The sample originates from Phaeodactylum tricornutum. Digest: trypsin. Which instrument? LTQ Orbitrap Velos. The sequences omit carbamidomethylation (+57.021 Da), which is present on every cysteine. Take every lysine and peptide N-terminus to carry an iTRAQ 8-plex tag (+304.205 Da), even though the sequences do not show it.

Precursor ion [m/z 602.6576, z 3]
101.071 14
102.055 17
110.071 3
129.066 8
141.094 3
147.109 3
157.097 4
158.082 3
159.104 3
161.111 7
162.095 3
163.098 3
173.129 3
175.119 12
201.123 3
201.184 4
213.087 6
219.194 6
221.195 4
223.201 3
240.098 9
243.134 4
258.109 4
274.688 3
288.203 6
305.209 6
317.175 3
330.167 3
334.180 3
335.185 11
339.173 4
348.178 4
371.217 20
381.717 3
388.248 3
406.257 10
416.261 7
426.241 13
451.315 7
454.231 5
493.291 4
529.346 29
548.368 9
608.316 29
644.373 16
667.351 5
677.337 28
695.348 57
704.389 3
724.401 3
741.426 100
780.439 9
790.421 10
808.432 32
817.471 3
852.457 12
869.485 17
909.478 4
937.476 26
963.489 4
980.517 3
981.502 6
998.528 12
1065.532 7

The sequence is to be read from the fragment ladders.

Precursor m/z = 602.6576, charge = 3+, neutral mass = 1804.951 Da.

y ions, from the C-terminus, starting at water plus a proton (19.018):
y1 175.119: +156.101 = R
y2 288.203: +113.084 = L/I
y3 416.261: +128.058 = Q
y4 529.346: +113.085 = L/I
y5 644.373: +115.027 = D
y6 741.426: +97.053 = P
y7 869.485: +128.059 = Q
y8 998.528: +129.043 = E
Final y -> MH+: 807.43 = an unread stretch

b ladder as read from the N-terminus, with a proton (1.007) as the base:
b1 406.257: +405.250 = T with the terminal +304.21
b2 493.291: +87.034 = S
b3 608.316: +115.025 = D
b4 695.348: +87.032 = S
b5 808.432: +113.084 = L/I
b6 937.476: +129.044 = E
b7 1065.532: +128.056 = Q

The matched sequence, TSDSLEQPDLQIR, has a theoretical mass of 1804.947 Da. Note that the steps do not separate L from I.

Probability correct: 99%
Annotated peaks: 101.071 [immonium Q] | 102.055 [immonium E] | 173.129 [internal SL-CO] | 175.119 [y1] | 201.123 [internal SL] | 213.087 [internal PD] | 240.098 [internal EQ-H2O] | 243.134 [internal LE] | 258.109 [internal EQ] | 288.203 [y2] | 330.167 [internal SLE] | 371.217 [y6^2] | 406.257 [b1] | 416.261 [y3] | 426.241 [y7-H2O^2] | 454.231 [internal QPDL] | 493.291 [b2] | 529.346 [y4] | 608.316 [b3] | 644.373 [y5] | 667.351 [a4] | 677.337 [b4-H2O] | 695.348 [b4] | 724.401 [y6-NH3] | 741.426 [y6] | 780.439 [a5] | 790.421 [b5-H2O] | 808.432 [b5] | 852.457 [y7-NH3] | 869.485 [y7] | 909.478 [a6] | 937.476 [b6] | 980.517 [y8-H2O] | 981.502 [y8-NH3] | 998.528 [y8] | 1065.532 [b7]